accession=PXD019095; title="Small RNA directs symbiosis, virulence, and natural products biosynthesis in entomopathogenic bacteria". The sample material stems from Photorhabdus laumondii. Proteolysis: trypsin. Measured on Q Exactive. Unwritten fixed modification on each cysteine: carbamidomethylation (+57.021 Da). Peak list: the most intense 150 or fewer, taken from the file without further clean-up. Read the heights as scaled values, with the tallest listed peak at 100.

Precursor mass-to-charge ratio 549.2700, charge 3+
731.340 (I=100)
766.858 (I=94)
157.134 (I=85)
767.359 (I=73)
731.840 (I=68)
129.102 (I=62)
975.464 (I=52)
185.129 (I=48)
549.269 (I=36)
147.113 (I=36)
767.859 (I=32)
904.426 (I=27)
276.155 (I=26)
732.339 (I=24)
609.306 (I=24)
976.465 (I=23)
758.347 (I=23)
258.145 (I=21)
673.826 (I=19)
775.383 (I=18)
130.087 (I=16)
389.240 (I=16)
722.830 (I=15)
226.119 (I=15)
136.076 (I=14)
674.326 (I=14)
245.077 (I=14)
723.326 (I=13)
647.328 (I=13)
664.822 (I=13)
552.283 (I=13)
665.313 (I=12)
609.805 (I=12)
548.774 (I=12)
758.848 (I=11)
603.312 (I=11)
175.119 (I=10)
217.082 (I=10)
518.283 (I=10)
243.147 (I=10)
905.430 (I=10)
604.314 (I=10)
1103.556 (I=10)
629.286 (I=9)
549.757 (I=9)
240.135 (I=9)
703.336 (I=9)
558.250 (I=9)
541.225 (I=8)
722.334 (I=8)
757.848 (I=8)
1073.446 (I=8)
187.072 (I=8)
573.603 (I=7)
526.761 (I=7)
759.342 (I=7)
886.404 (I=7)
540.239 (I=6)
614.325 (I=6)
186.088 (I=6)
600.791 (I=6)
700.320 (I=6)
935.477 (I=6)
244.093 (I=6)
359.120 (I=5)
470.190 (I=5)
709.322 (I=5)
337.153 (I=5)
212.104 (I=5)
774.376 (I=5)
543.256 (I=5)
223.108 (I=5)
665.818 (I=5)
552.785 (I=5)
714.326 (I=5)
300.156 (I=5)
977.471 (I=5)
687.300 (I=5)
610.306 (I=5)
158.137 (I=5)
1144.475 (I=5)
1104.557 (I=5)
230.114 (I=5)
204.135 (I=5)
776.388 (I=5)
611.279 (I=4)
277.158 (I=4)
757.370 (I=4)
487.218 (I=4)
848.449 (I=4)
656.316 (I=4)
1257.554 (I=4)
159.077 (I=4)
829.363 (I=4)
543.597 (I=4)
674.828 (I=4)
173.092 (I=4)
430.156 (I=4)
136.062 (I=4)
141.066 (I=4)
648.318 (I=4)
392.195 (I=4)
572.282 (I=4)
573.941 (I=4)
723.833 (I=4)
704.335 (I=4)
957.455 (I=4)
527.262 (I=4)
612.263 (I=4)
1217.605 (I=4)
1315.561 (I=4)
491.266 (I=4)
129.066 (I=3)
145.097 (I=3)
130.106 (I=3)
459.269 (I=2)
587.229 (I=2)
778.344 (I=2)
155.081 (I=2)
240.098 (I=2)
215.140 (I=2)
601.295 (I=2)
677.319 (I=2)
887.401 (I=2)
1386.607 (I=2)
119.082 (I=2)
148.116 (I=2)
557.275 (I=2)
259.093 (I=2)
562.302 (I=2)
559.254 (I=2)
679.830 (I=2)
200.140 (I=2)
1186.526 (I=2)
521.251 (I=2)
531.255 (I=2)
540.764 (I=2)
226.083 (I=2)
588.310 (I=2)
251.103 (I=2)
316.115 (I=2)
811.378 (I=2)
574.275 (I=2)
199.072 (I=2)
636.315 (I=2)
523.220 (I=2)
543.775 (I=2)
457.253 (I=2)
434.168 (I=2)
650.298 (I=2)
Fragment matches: 147.113 (y1), 276.155 (y2), 389.240 (y3), 518.283 (y4), 647.328 (y5), 775.383 (y6), 904.426 (y7), 975.464 (y8), 1103.556 (y9), 552.283 (y9++), 1217.605 (y10), 609.306 (y10++), 673.826 (y11++), 731.340 (y12++), 766.858 (y13++), 185.129 (b2), 300.156 (b3), 1257.554 (b11), 629.286 (b11++), 129.102 (y1-H2O), 130.087 (y1-NH3), 258.145 (y2-H2O), 757.370 (y6-H2O), 957.455 (y8-H2O), 543.775 (y9-NH3++), 600.791 (y10-NH3++), 664.822 (y11-H2O++), 665.313 (y11-NH3++), 722.334 (y12-H2O++), 722.830 (y12-NH3++), 757.848 (y13-H2O++), 677.319 (b12-NH3++), 157.134 (a2), 549.269 (parent+++), 159.077 (int(AD-CO)), 187.072 (int(AD)), 200.140 (int(KA)), 217.082 (int(DE-CO)), 226.083 (int(EN-H2O)), 243.147 (int(NK)), 244.093 (int(EN)), 245.077 (int(DE)), 259.093 (int(EE)), 316.115 (int(ADE)), 359.120 (int(DEN)), 430.156 (int(ADEN)), 487.218 (int(DENK)), 130.106 (y1-H2O M+1), 148.116 (y1 M+1), 158.137 (a2 M+1), 277.158 (y2 M+1), 552.785 (y9++ M+1), 601.295 (y10-NH3++ M+1), 609.805 (y10++ M+1), 610.306 (y10++ M+2), 665.818 (y11-NH3++ M+1), 674.326 (y11++ M+1), 674.828 (y11++ M+2), 723.326 (y12-NH3++ M+1), 723.833 (y12-NH3++ M+2), 731.840 (y12++ M+1), 732.339 (y12++ M+2), 767.359 (y13++ M+1), 767.859 (y13++ M+2), 776.388 (y6 M+1), 905.430 (y7 M+1), 976.465 (y8 M+1), 977.471 (y8 M+2), 1104.557 (y9 M+1)
Potential peptides:
#1 LADENKAEQEEIEK (confidence 99%)
Monoisotopic mass: 1644.7843 Da; Mass error: +2.4 ppm; Intensity explained: 75%; Cleavages seen: 13 of 13; Protein match: Chaperone protein HtpG (htpG, Q7N0P4); Position in protein: 496-509; Protein's organism: Photorhabdus laumondii; Residues whose order the peaks leave open: none